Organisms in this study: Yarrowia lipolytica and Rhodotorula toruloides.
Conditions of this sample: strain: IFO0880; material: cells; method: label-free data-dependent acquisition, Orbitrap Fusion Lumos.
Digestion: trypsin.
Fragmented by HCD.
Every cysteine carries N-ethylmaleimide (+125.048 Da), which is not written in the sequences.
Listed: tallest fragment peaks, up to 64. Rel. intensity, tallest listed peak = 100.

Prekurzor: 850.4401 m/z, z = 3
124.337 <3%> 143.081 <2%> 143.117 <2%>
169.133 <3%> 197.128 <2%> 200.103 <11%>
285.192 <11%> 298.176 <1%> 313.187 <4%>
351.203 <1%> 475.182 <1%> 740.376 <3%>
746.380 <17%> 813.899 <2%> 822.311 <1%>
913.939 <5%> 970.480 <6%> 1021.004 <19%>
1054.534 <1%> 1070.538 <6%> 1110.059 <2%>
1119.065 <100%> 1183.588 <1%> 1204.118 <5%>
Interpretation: AAGLPVTLEATEEGRPMYQLAGFK
Assignment confidence: good
Other contenders: none
Modified residues: none; Chemical formula: C114H181N29O35S; Theoretical neutral mass: 2548.2996 Da; Neutral mass: 2548.298 Da
Fragment annotation: 143.081: b2 | 169.133: internal PV-CO | 197.128: internal PV | 200.103: b3 | 285.192: a4 | 298.176: internal PVT | 313.187: b4 | 351.203: y3 | 813.899: y14++ | 913.939: y16++ | 970.480: y17++ | 1021.004: y18++ | 1054.534: y9 | 1070.538: y19++ | 1110.059: y20-H2O++ | 1119.065: y20++ | 1204.118: y22++